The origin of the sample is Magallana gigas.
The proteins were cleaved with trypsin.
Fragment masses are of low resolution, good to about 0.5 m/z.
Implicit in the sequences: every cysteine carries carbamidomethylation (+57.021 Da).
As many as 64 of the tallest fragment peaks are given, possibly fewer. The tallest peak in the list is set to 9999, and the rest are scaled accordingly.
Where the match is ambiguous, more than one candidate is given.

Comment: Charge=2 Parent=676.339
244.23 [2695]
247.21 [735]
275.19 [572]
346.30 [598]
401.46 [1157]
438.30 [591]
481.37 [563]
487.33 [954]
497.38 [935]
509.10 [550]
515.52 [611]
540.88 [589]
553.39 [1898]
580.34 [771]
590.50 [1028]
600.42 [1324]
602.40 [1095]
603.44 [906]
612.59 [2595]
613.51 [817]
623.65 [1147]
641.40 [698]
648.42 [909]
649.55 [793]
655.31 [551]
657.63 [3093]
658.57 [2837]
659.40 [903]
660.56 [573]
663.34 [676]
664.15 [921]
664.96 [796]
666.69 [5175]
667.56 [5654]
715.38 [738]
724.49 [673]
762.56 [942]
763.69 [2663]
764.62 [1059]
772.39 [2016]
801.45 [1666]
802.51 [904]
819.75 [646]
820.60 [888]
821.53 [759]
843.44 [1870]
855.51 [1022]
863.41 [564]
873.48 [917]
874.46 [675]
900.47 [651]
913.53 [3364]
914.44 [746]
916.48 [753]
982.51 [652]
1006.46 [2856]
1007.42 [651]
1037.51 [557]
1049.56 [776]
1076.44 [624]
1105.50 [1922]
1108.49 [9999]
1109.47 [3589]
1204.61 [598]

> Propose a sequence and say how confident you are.
FVVYADCPGVPK (near certain, 99%)

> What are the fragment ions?
244.23 (y2+) | 497.38 (y5+) | 772.39 (y7+) | 843.44 (y8+) | 1006.46 (y9+) | 1105.50 (y10+) | 553.39 (y10++) | 1204.61 (y11+) | 247.21 (b2+) | 346.30 (b3+) | 580.34 (b5+) | 855.51 (b7+) | 1108.49 (b10+) | 481.37 (a4+) | 667.56 (p-H2O++) | 1007.42 (y9+ M+1) | 1109.47 (b10+ M+1)

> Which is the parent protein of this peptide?
ZP domain-containing protein (A0A8W8M1E1), residues 164 to 175 (not unique: other genes encoding it, 1).

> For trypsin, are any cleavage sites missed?
Missed sites: 0.

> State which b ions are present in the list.
b2, b3, b5, b7 and b10.

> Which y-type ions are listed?
y2, y5, y7, y8, y9, y10 and y11.